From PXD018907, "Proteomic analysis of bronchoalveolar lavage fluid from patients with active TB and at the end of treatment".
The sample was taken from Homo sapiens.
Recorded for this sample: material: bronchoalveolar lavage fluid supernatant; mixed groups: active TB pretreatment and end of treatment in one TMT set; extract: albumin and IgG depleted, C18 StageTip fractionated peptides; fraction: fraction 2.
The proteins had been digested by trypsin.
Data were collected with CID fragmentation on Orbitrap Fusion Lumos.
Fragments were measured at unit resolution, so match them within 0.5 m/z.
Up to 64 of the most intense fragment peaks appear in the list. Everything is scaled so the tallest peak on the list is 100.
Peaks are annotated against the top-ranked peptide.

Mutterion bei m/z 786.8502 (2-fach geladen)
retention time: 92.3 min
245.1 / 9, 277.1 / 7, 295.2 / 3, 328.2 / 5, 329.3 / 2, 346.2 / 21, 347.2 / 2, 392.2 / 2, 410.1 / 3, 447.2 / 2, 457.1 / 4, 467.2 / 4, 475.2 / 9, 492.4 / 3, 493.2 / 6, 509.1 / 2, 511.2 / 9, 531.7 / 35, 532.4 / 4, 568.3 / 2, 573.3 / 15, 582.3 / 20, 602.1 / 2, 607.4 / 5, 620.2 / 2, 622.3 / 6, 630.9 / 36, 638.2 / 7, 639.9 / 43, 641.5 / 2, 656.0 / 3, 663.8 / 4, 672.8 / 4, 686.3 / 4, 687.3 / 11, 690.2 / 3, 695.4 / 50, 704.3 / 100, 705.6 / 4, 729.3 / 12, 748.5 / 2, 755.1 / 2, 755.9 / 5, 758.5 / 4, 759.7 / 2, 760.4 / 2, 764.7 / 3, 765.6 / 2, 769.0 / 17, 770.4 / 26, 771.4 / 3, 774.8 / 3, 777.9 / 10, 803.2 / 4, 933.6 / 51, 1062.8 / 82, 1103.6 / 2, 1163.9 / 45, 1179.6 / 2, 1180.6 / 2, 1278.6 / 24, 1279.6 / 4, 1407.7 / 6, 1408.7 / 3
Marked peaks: y2 = 295.2, y3 = 410.1, y4 = 511.2, y5 = 639.9, y6 = 803.2, b2 = 492.4, b3 = 607.4, b4 = 770.4, b5 = 933.6, b6 = 1062.8, b8 = 1278.6, b9 = 1407.7, y2-H2O = 277.1, y4-H2O = 493.2, y5-H2O = 622.3, precursor-H2O++ = 777.9, b4 isotope = 771.4, b8 isotope = 1279.6, b9 isotope = 1408.7
Leading candidate: (tmt)-VYDYYETDEF [near certain, 99%]
PTMs: a TMT 6/10/11-plex tag on the N-terminus
Chemical formula: C71[13C]4H98N11[15N]O25
Calculated mass: 1571.6871 Da
Matched intensity: 39%
Backbone bonds with an ion: 8 of 9
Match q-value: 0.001
Observed mass: 1571.686 Da
Specificity: one end was not made by the enzyme
Order taken from the database: V1-Y2